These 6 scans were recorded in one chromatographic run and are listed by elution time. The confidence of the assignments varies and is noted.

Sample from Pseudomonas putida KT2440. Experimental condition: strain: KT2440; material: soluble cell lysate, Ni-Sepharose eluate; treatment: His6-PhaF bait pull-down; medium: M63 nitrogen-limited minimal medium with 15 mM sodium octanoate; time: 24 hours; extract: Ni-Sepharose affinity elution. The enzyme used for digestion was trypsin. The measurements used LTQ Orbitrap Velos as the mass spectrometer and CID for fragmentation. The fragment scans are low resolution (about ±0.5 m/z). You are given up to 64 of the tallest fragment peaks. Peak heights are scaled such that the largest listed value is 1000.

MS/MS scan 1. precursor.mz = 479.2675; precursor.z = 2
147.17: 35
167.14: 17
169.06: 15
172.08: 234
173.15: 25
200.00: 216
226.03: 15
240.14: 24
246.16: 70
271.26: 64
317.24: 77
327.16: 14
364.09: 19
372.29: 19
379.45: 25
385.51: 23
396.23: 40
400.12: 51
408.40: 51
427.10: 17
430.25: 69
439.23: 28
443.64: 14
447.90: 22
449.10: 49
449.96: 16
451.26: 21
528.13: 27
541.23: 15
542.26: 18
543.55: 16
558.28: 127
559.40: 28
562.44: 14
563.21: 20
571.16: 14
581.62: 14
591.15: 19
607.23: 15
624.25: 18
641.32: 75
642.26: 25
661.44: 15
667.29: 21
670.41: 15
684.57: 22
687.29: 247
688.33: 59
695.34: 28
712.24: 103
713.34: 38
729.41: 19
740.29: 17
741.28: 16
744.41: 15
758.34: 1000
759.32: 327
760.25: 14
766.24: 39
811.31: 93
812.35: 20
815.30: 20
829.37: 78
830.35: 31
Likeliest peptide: [+57.0215]-AAAEQLAVK
How sure: favoured, 65%
Other candidates: something unlisted (outside chance, 35%)
Annotated peaks:
147.17 → y1
172.08 → a2
200.00 → b2
246.16 → y2
317.24 → y3
400.12 → b4
430.25 → y4
528.13 → b5
558.28 → y5
559.40 → y5 M+1
641.32 → b6
642.26 → b6 M+1
687.29 → y6
688.33 → y6 M+1
695.34 → b7-17
712.24 → b7
713.34 → b7 M+1
758.34 → y7
759.32 → y7 M+1
811.31 → b8
829.37 → y8
830.35 → y8 M+1

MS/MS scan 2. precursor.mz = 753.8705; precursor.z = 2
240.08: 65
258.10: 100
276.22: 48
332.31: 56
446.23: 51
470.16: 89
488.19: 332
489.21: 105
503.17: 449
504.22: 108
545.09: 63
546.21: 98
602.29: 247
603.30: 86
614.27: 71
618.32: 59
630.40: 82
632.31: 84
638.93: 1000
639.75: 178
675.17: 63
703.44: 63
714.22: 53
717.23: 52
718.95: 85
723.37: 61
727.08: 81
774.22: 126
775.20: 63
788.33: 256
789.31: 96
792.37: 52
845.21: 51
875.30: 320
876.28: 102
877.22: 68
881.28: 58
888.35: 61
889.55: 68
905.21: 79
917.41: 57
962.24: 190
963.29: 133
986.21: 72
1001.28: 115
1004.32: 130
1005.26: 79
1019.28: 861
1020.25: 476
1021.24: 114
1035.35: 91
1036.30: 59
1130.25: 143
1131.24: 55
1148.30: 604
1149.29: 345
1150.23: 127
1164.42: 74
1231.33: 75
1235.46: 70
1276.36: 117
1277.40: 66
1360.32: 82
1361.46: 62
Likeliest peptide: TEKEGSSWVGGIEK
How sure: secure, 99%
Formula: C65H103N17O24 | Precursor error: -6.5 ppm | Bonds covered: 12 of 13 | Species: Pseudomonas putida | Residues the ladder does not order: G11-I12
Annotated peaks:
258.10 → y2-18
276.22 → y2
446.23 → y4
470.16 → b4-18
488.19 → b4
489.21 → b4 M+1
503.17 → y5
504.22 → y5 M+1
545.09 → b5
602.29 → y6
603.30 → y6 M+1
614.27 → b6-18
632.31 → b6
638.93 → y12^2
703.44 → y13^2
718.95 → b7
788.33 → y7
789.31 → y7 M+1
875.30 → y8
876.28 → y8 M+1
888.35 → b8-17
905.21 → b8
962.24 → y9
963.29 → y9 M+1
986.21 → b9-18
1001.28 → y10-18
1004.32 → b9
1005.26 → b9 M+1
1019.28 → y10
1020.25 → y10 M+1
1148.30 → y11
1149.29 → y11 M+1
1231.33 → b12
1276.36 → y12
1277.40 → y12 M+1
1360.32 → b13
1361.46 → b13 M+1

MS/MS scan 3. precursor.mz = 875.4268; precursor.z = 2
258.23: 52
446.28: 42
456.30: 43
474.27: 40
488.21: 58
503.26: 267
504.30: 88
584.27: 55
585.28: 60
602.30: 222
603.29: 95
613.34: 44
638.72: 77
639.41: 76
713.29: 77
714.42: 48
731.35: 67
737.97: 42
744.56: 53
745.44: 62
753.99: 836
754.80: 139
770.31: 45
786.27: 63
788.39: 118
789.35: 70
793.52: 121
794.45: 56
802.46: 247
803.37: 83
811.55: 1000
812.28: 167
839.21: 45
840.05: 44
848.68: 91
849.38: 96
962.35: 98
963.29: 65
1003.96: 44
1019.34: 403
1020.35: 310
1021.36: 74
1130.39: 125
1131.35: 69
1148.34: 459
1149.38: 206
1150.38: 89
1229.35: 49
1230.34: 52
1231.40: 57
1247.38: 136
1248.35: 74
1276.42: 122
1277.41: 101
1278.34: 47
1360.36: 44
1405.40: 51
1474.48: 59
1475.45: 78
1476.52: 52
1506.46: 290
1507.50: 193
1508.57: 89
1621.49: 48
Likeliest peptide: KN[+0.9840]TEKEGSSWVGGIEK
How sure: secure, 98%
Formula: C75H120N20O28 | Precursor error: -10.9 ppm | Bonds covered: 7 of 15 | Species: Pseudomonas putida | Residues the ladder does not order: K5-E6, G7-V11, G12-I14, E15-K16
Annotated peaks:
474.27 → b4
503.26 → y5
504.30 → y5 M+1
602.30 → y6 or b5
638.72 → y12^2
713.29 → b6-18
731.35 → b6
753.99 → y14^2
788.39 → y7 or b7
802.46 → b15^2 or y15-18^2
811.55 → y15^2
962.35 → y9 or b9
1019.34 → y10
1020.35 → y10 M+1
1130.39 → b10-18 or y11-18
1148.34 → y11 or b10
1229.35 → b11-18
1230.34 → b11-17
1247.38 → b11
1248.35 → b11 M+1
1276.42 → y12
1277.41 → y12 M+1
1405.40 → y13
1474.48 → b14
1506.46 → y14
1507.50 → y14 M+1
1621.49 → y15

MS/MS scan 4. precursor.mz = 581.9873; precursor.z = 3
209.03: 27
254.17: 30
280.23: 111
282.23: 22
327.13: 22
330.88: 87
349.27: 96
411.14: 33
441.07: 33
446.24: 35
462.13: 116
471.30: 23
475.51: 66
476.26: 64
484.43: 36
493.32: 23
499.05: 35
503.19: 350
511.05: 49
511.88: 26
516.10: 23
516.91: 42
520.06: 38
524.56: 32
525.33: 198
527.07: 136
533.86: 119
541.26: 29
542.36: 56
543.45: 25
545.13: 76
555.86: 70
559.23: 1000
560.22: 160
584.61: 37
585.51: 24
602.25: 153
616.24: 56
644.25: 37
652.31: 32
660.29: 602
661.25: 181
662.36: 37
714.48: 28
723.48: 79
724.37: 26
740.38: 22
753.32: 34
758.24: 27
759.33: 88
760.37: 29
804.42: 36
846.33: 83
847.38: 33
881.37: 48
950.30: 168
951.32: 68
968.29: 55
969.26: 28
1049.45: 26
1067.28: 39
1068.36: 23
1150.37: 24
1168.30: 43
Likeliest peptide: [+57.0215]-QIEKLTGASVTPISSR
How sure: uncertain, 50%
Other candidates: something unlisted (uncertain, 50%)
Annotated peaks:
280.23 → y5^2
330.88 → y6^2
349.27 → y3
411.14 → b3-17
462.13 → y4
493.32 → b9^2
533.86 → b10-18^2
541.26 → y5-18
559.23 → y5
560.22 → y5 M+1
652.31 → b5-17
660.29 → y6
661.25 → y6 M+1
723.48 → y14^2
753.32 → b6-17
759.33 → y7
760.37 → y7 M+1
846.33 → y8
847.38 → y8 M+1
881.37 → b8-17

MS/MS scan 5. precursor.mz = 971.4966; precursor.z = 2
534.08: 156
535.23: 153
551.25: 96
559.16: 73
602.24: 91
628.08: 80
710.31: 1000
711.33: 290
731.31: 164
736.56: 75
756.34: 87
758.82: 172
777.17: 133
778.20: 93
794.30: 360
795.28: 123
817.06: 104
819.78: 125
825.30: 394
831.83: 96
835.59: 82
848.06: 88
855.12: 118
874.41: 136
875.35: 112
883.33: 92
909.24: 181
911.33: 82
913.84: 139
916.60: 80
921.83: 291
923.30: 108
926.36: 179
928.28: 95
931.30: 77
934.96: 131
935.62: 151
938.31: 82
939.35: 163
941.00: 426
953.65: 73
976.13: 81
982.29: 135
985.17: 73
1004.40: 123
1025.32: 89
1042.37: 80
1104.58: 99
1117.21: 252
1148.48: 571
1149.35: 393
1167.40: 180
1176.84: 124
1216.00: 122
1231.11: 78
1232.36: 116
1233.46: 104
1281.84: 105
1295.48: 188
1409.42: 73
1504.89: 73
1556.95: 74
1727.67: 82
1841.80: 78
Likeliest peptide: [+57.0215]-FEEALM[+15.9949]PLLDPPLEVR
How sure: outside chance, 25%
Other candidates: FEE[+57.0215]ALM[+15.9949]PLLDPPLEVR (outside chance, 5%); FE[+57.0215]EALM[+15.9949]PLLDPPLEVR (outside chance, 5%); something unlisted (favoured, 65%)
The peaks do not settle the modification site.
Annotated peaks (first sequence):
534.08 → b4
710.31 → y6
711.33 → y6 M+1
794.30 → b6
795.28 → b6 M+1
825.30 → y7
938.31 → y8
1004.40 → b8
1148.48 → y10
1149.35 → y10 M+1
1232.36 → b10
1233.46 → b10 M+1
1295.48 → y11

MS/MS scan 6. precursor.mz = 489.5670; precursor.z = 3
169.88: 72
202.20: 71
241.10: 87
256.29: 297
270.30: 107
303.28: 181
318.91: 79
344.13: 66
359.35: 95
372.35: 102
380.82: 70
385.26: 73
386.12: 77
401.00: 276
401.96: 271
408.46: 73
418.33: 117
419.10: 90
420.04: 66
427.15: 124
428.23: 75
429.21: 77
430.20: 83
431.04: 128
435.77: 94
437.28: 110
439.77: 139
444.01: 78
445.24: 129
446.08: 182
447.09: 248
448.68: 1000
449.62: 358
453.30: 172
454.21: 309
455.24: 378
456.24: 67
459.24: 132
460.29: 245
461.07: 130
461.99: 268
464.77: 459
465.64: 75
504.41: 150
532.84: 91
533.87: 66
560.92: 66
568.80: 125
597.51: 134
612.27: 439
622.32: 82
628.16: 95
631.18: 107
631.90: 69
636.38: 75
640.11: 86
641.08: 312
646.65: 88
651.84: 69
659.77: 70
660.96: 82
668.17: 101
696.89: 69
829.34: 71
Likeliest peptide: WSELEE[+57.0215]AFDKR
How sure: outside chance, 25%
Other candidates: WSELE[+57.0215]EAFDKR (outside chance, 5%); something unlisted (favoured, 70%)
The peaks do not settle the modification site.
Annotated peaks (first sequence):
303.28 → y2
318.91 → y5^2
385.26 → b3-18
418.33 → y3
532.84 → y8^2
597.51 → y9^2
636.38 → y5
641.08 → y10^2
646.65 → b10^2